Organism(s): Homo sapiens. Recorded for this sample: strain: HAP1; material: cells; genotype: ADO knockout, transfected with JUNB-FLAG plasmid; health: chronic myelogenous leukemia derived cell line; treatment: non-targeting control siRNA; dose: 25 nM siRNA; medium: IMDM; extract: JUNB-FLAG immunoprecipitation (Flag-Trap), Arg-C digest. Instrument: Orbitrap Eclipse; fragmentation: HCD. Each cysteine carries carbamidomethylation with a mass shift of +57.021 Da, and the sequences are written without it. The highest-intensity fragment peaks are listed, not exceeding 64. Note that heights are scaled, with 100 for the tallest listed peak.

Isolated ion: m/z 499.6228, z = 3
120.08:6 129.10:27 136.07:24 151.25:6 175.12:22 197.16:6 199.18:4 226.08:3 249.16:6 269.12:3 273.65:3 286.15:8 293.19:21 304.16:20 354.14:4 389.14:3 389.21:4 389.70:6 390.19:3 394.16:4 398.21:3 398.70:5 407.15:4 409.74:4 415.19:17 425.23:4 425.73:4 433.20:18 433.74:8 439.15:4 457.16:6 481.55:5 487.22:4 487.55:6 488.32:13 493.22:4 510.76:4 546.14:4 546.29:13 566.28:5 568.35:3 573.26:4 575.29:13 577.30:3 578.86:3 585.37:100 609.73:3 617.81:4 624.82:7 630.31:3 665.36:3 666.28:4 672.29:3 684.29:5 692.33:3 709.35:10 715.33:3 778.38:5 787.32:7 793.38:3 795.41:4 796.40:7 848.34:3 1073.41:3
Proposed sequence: QNQKLNSVPSILR, very likely
Elemental formula: C64H113N21O20
Error: -0.3 ppm
Explained intensity: 37%
Organism: Homo sapiens
Measured neutral mass: 1495.847 Da
Residues the ladder does not order: Q1-V8, S10-L12
Peaks accounted for:
120.08 6 n/a
129.10 27 n/a
136.07 24 n/a
151.25 6 n/a
175.12 22 y1
197.16 6 n/a
199.18 4 n/a
226.08 3 b2-NH3
249.16 6 n/a
269.12 3 n/a
273.65 3 n/a
286.15 8 n/a
293.19 21 y5 2+
304.16 20 n/a
354.14 4 b3-NH3
389.14 3 n/a
389.21 4 n/a
389.70 6 n/a
390.19 3 n/a
394.16 4 n/a
398.21 3 b7-H2O 2+
398.70 5 b7-NH3 2+
407.15 4 n/a
409.74 4 n/a
415.19 17 n/a
425.23 4 n/a
425.73 4 n/a
433.20 18 n/a
433.74 8 n/a
439.15 4 n/a
457.16 6 n/a
481.55 5 n/a
487.22 4 n/a
487.55 6 n/a
488.32 13 y4
493.22 4 n/a
510.76 4 n/a
546.14 4 n/a
546.29 13 n/a
566.28 5 n/a
568.35 3 y5-NH3
573.26 4 n/a
575.29 13 n/a
577.30 3 n/a
578.86 3 n/a
585.37 100 y5
609.73 3 n/a
617.81 4 n/a
624.82 7 n/a
630.31 3 n/a
665.36 3 n/a
666.28 4 n/a
672.29 3 n/a
684.29 5 n/a
692.33 3 n/a
709.35 10 b6-NH3
715.33 3 n/a
778.38 5 n/a
787.32 7 n/a
793.38 3 n/a
795.41 4 b7-H2O
796.40 7 b7-NH3
848.34 3 n/a
1073.41 3 n/a